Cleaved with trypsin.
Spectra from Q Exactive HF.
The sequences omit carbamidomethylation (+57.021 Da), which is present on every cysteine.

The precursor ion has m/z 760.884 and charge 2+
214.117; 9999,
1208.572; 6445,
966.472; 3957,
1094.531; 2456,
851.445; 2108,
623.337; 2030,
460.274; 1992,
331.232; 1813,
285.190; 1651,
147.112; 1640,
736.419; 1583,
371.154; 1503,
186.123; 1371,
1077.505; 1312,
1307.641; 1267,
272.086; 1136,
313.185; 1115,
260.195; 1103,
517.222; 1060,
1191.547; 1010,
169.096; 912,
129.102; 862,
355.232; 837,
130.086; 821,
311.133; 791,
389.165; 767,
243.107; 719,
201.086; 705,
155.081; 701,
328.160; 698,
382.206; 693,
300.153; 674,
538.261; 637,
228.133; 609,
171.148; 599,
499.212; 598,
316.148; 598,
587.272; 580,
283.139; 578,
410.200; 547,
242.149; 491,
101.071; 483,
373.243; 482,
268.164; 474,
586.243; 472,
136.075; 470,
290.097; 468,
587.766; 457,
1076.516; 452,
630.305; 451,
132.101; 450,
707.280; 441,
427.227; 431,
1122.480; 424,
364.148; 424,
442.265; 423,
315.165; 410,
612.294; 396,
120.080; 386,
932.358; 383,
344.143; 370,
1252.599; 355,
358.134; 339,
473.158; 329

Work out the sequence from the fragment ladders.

With m/z 760.884 and charge 2+, the precursor has a neutral mass of 1519.753 Da.

In the y series, reading runs from the C-terminus and begins at water plus a proton (19.018):
y1 147.112: +128.094 = K
y2 260.195: +113.083 = L/I
y3 331.232: +71.037 = A
y4 460.274: +129.042 = E
y5 623.337: +163.063 = Y
y6 736.419: +113.082 = L/I
y7 851.445: +115.026 = D
y8 966.472: +115.027 = D
y9 1094.531: +128.059 = Q
y10 1208.572: +114.041 = N
y11 1307.641: +99.069 = V
Remainder from the last y ion to MH+: 213.12 = a gap consistent with G + R, or N + V

b series, reading in from the N-terminus, initial value a proton (1.007):
b(n) 214.117: +213.110 = a gap consistent with G + R, or N + V
b(n) 313.185: +99.068 = V
b(n) 427.227: +114.042 = N

Reading, N- to C-terminus: (213.110 Da)VNQDDLYEALK (unresolved stretches are given as masses). L = Leu or Ile.

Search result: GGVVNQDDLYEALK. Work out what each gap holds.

The gap of 213.110 is GGV, calculated 213.111.
Whole peptide: calculated 1519.752 Da, measured 1519.753.

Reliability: secure
Annotated peaks:
  101.071 immonium Q
  129.102 y1-H2O+
  130.086 y1-NH3+
  136.075 immonium Y
  147.112 y1+
  186.123 a3+
  201.086 int EA
  214.117 b3+
  243.107 int NQ
  260.195 y2+
  285.190 a4+
  313.185 b4+
  331.232 y3+
  344.143 int DDL
  358.134 int NQD
  364.148 int YEA
  410.200 b5-NH3+
  427.227 b5+
  442.265 y4-H2O+
  460.274 y4+
  473.158 int NQDD
  538.261 b6-NH3+
  623.337 y5+
  736.419 y6+
  851.445 y7+
  966.472 y8+
  1076.516 y9-H2O+
  1077.505 y9-NH3+
  1094.531 y9+
  1191.547 y10-NH3+
  1208.572 y10+
  1307.641 y11+